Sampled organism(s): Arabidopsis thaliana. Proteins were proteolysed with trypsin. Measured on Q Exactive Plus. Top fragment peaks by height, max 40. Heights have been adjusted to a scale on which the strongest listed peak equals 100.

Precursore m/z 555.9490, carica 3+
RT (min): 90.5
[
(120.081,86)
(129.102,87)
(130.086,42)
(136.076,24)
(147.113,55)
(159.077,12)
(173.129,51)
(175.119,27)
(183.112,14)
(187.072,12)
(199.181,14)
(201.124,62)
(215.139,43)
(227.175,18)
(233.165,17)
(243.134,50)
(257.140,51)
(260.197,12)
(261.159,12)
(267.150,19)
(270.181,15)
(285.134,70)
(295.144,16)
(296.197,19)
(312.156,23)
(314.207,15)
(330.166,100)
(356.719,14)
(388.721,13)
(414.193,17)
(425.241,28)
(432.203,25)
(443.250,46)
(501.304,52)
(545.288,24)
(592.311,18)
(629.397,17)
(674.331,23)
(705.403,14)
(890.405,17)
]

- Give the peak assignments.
  120.081 is imm F | 129.102 is y1-H2O+ | 130.086 is y1-NH3+ | 147.113 is y1+ | 257.140 is a2+ | 260.197 is y2+ | 285.134 is b2+ | 356.719 is y7-CH4SO++ | 388.721 is y7++ | 414.193 is b3-H2O+ | 432.203 is b3+ | 501.304 is y5+ | 545.288 is b4+ | 629.397 is y6+ | 674.331 is b5+ | 890.405 is b7+

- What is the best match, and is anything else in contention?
  HFFLETDM(ox)KGPSLK
Confidence: confident, 99%

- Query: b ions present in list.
  b2, b3, b4, b5 and b7.

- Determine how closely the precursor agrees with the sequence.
  The calculated m/z is 555.9484, so the error is +1.2 ppm.

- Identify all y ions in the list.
  y1, y2, y5, y6 and y7.